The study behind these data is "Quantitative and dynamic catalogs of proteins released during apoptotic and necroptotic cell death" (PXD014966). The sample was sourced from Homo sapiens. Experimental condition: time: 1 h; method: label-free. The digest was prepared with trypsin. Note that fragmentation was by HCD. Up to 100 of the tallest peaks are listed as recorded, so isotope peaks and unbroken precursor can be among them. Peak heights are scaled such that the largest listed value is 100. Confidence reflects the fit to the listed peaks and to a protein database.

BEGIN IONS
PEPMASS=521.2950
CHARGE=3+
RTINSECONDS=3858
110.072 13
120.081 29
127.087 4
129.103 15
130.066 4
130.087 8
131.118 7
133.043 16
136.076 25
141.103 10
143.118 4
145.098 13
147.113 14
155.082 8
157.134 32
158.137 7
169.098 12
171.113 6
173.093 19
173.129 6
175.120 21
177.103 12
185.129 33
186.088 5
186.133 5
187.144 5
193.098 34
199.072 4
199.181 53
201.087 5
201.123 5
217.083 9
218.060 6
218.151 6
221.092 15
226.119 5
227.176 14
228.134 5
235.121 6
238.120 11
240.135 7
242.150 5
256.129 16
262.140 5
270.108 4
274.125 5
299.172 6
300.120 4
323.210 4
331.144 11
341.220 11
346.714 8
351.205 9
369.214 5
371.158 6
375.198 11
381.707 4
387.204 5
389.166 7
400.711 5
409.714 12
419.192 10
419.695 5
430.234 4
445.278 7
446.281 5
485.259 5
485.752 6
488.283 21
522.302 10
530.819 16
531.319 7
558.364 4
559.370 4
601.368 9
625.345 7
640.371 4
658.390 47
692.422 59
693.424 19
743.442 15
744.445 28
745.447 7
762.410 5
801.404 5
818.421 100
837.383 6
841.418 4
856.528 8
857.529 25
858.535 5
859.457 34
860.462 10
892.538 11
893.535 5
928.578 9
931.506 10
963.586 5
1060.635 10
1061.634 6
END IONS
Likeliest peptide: ATDTLPASIPHVIAR
Assignment confidence: high, 99%
Other possibilities: n/a
PTMs: none
Formula: C69H116N20O21
Theoretical neutral mass: 1560.8624 Da
Error: +0.5 ppm
Share of listed intensity explained: 19%
Cleavages seen: 6 of 14
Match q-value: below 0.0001
Organism: Homo sapiens
Precursor neutral mass: 1560.863 Da
Assigned peaks:
y6 692.422
y1 175.120
y6 13C 693.424
b2 173.093
y10++ 530.819
imm H 110.072
a2 145.098
y8 892.538
y10 1060.635
y6++ 346.714
b2-H2O 155.082
y10++ 13C 531.319
b4 389.166
b4-H2O 371.158
y10 13C 1061.634
y8 13C 893.535
b3-H2O 270.108